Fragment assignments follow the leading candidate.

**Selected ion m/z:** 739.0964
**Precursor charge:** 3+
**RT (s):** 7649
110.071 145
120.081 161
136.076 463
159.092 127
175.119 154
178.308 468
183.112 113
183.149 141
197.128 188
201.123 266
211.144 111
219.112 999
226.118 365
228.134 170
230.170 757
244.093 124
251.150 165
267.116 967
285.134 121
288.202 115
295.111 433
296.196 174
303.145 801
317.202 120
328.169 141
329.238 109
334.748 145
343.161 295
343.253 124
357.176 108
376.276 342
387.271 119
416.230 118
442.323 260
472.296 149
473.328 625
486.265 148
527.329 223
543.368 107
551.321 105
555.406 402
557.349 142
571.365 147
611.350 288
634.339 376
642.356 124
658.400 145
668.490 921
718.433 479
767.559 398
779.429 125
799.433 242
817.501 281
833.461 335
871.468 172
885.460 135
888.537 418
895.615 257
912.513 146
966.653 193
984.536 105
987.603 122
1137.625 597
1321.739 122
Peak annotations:
ion	m/z
y1	376.276
y2	473.328
b1	343.253
b2	472.296
b3	571.365
b4	718.433
b5	817.501
b6	888.537
b7	987.603
a3	543.368
imm F	120.081
cleaved tag	230.170
Matches:
#1 (+229.16)-LEVFVAVLDINDNAPK(+229.16): secure, 99%
Mods: a TMT 6/10/11-plex tag on the N-terminus and a TMT 6/10/11-plex tag on K16; Monoisotopic mass: 2214.2666 Da; Mass error: +0.4 ppm; Explained intensity: 21%; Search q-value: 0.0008; Observed mass: 2214.267 Da; Order not fixed by the main ion series: L8-A14

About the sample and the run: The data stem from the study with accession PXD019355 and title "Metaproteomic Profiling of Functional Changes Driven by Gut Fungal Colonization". Material from Mus musculus was analysed. Gnotobiotic mice were colonized with a bacterial consortium, a fungal consortium, both, or kept germ-free to study how gut fungi change the host proteome. Jejunal tissue was analysed with TMT 6-plex labelling, with several samples mixed in each run. Experimental condition: material: jejunal tissue. Protease used: trypsin. Instrument used: Orbitrap Fusion Lumos. Fragmentation used: HCD.